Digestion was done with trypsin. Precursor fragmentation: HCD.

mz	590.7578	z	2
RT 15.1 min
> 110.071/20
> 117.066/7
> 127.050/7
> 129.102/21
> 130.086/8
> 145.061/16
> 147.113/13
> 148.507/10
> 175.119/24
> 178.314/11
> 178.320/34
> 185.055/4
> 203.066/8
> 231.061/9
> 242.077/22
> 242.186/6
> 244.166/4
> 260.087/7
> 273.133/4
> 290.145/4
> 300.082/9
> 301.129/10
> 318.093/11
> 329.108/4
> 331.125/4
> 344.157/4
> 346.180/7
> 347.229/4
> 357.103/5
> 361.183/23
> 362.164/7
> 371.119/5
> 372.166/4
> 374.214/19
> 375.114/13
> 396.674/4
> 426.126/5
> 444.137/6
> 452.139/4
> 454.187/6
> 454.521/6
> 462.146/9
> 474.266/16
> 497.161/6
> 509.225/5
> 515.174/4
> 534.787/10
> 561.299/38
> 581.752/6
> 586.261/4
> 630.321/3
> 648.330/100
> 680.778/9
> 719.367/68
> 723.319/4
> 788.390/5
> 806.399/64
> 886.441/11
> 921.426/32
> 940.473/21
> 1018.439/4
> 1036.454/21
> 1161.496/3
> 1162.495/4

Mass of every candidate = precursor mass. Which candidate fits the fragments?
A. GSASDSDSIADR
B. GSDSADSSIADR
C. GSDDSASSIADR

Option C. Matched b and y ions per candidate: 7 for A, 10 for B and 14 for C.

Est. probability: 99%
Annotation: a2 117.066; b2-H2O 127.050; b2 145.061; y1 175.119; internal-SD-H2O 185.055; internal-SD 203.066; internal-DD 231.061; b3-H2O 242.077; b3 260.087; y2 290.145; internal-SDD-H2O 300.082; internal-SDD 318.093; y3-NH3 344.157; b4-H2O 357.103; y3 361.183; b4 375.114; b5-H2O 444.137; b5 462.146; y4 474.266; b6-H2O 515.174; y5 561.299; precursor-H2O^2 581.752; y6-H2O 630.321; y6 648.330; y7 719.367; y8-H2O 788.390; y8 806.399; y9 921.426; y10-H2O 1018.439; y10 1036.454